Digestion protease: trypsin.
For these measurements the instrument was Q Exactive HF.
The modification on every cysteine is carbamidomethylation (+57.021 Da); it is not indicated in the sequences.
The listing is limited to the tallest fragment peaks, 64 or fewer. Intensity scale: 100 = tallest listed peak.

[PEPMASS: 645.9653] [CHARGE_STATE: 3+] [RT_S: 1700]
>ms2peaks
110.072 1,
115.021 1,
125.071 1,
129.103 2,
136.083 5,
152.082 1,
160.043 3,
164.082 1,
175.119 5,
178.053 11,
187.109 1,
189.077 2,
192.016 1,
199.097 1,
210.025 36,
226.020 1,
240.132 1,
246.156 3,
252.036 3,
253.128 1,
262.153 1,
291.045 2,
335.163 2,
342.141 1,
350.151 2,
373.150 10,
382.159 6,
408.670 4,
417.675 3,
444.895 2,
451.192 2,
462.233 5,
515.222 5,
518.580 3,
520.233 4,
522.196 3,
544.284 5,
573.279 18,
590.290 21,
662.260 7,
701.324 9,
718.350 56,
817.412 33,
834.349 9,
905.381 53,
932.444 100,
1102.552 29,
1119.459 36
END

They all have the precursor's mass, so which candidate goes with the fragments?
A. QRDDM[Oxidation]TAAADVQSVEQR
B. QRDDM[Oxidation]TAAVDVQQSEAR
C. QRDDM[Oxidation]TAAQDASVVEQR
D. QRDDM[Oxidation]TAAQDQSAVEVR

QRDDM[Oxidation]TAAVDVQQSEAR, listed as B.

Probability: 0.99
Labelled peaks: 932.444 y8; 718.350 y6; 905.381 b8; 817.412 y7; 1102.552 y10; 590.290 y5; 373.150 b6-H2O^2+; 701.324 y6-NH3; 834.349 b7; 662.260 b5; 382.159 b6^2+; 515.222 b4; 175.119 y1; 462.233 y4; 408.670 b7-H2O^2+; 417.675 b7^2+; 246.156 y2